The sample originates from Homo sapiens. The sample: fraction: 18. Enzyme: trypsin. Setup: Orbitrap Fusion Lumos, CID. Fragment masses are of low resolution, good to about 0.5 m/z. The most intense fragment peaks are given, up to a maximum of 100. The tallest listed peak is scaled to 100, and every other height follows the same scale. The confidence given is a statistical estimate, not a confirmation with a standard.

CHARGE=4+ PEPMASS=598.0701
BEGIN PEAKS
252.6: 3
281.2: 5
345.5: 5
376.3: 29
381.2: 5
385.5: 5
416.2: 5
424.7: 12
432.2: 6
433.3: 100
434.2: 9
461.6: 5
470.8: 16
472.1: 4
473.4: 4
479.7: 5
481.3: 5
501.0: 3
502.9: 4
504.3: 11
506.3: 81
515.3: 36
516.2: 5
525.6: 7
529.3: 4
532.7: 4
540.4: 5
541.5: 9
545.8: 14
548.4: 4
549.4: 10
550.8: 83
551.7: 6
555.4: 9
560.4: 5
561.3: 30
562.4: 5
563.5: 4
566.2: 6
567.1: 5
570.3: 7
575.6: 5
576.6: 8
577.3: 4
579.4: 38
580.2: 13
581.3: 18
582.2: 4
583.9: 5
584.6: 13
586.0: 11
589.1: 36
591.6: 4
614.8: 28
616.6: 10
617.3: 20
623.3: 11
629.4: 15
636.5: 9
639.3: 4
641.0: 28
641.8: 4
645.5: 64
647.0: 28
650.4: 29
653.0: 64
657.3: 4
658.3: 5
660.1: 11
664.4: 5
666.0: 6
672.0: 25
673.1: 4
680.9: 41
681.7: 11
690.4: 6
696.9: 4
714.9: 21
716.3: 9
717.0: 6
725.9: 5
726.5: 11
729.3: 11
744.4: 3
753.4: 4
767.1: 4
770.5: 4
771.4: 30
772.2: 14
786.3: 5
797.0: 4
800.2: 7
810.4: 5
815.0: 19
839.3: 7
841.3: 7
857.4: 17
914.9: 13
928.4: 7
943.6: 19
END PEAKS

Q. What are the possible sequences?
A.
#1 (+229.16)-GPADSLSTAAGAAELSAEGAGK(+229.16) | very high

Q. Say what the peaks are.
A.
- 376.3: y1
- 424.7: y7 2+
- 433.3: y2
- 434.2: y2 13C
- 504.3: y3
- 545.8: y9 2+
- 561.3: y4
- 562.4: y4 13C
- 579.4: b11 2+
- 581.3: y10 2+
- 614.8: b12 2+
- 617.3: y11 2+
- 645.5: y12 2+
- 650.4: b13 2+
- 657.3: b5
- 680.9: y13 2+
- 690.4: y5
- 714.9: b14 2+
- 716.3: y14 2+
- 770.5: b6
- 771.4: b15 2+
- 815.0: b16 2+
- 857.4: b7
- 914.9: b18 2+
- 943.6: b19 2+ or y8-H2O